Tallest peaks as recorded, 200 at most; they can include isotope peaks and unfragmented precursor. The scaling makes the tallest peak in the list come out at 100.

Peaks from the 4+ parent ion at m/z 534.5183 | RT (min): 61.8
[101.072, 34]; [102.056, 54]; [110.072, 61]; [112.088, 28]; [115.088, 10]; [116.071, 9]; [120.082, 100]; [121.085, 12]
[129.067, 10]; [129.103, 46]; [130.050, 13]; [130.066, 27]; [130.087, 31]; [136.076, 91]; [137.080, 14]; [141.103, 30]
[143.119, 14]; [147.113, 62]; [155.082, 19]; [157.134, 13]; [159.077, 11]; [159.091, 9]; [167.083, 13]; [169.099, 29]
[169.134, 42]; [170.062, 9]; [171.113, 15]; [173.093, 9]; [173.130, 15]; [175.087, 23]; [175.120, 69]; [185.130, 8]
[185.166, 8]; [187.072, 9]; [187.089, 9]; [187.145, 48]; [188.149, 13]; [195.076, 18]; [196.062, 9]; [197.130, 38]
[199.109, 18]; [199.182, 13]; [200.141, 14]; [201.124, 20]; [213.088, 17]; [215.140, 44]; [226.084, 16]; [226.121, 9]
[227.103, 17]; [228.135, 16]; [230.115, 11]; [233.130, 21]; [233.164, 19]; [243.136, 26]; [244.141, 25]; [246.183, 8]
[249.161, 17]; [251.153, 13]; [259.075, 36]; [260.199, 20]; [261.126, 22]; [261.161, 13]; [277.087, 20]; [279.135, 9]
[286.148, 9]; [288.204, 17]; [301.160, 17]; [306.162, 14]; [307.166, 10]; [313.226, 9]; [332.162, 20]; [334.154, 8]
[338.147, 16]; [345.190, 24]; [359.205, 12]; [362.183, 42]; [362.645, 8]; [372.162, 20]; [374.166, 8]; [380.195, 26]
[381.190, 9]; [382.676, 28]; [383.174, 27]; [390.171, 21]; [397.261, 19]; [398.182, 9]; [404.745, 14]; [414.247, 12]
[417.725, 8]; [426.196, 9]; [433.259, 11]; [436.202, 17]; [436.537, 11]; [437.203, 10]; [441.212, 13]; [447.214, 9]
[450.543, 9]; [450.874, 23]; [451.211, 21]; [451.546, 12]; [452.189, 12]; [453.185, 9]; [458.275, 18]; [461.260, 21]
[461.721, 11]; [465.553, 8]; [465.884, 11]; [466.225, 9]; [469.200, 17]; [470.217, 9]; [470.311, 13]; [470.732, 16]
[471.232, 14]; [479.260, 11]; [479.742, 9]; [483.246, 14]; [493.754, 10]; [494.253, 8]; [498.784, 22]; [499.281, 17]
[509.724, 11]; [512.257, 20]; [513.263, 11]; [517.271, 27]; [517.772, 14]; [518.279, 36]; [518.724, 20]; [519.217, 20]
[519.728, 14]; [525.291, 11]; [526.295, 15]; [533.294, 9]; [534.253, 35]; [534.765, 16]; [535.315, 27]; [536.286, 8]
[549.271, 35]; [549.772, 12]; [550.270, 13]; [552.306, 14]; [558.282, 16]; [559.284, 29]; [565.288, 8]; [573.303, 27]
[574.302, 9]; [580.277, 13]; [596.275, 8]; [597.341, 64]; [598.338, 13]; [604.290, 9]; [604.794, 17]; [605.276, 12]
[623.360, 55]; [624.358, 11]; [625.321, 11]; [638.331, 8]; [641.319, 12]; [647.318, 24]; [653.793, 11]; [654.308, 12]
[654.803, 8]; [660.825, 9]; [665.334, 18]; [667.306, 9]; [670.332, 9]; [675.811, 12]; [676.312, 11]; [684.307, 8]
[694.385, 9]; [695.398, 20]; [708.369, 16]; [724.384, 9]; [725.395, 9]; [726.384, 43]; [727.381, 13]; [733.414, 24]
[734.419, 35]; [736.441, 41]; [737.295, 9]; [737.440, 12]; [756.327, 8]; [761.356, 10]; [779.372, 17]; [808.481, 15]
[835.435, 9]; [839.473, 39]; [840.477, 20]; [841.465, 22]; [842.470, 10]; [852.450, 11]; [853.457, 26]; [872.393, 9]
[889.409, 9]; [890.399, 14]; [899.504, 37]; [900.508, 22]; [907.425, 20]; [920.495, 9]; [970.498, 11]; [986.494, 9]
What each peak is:
  147.11 y1
  260.20 y2
  397.26 y3
  526.30 y4
  597.34 y5
  726.38 y6
  839.47 y7
  986.49 y8
  493.75 y8^2
  558.28 y9^2
  243.14 b2
  380.20 b3
  479.26 b4
  536.29 b5
  665.33 b6
  779.37 b7
  907.43 b8
  129.10 y1-H2O
  130.09 y1-NH3
  708.37 y6-H2O
  549.27 y9-H2O^2
  670.33 y11-NH3^2
  362.18 b3-H2O
  461.26 b4-H2O
  518.28 b5-H2O
  647.32 b6-H2O
  761.36 b7-H2O
  381.19 b7-H2O^2
  889.41 b8-H2O
  890.40 b8-NH3
  102.06 a1
  215.14 a2
  338.15 int. AEH
  372.16 int. IEM[Oxidation]-H2O
  390.17 int. IEM[Oxidation]
  519.22 int. EM[Oxidation]LE
  101.07 imm(Q)
  110.07 imm(H)
  494.25 y8^2+i
  549.77 y9-H2O^2+i
  550.27 y9-H2O^2+2i
  598.34 y5+i
  727.38 y6+i
  840.48 y7+i
Putative peptide: ELHVGENQIEM[Oxidation]LEAEHLK, probability 99%
PTMs: oxidation on M11
Molecular formula: C91H147N25O32S
Bond coverage: 16 of 17
From protein: Leucine-rich repeat-containing protein 40 (LRRC40, Q9H9A6)
Position in protein: 269-286
Stretches of unproven order: E1-L2
Likely interfering peptide: APYIAYLTR, charge 2, m/z 534.30; its peaks: b2 169.10, y1 175.12, b3 332.16, y5 623.36, y6 736.44, y7 899.50

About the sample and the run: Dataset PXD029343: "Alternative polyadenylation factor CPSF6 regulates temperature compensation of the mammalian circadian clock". Organism: Homo sapiens. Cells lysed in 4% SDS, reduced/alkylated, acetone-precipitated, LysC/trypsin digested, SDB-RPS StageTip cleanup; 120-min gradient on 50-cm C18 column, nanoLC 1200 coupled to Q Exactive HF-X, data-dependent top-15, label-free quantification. Conditions of this sample: strain: U-2 OS; material: cells. Protease: trypsin. Precursor fragmentation: HCD.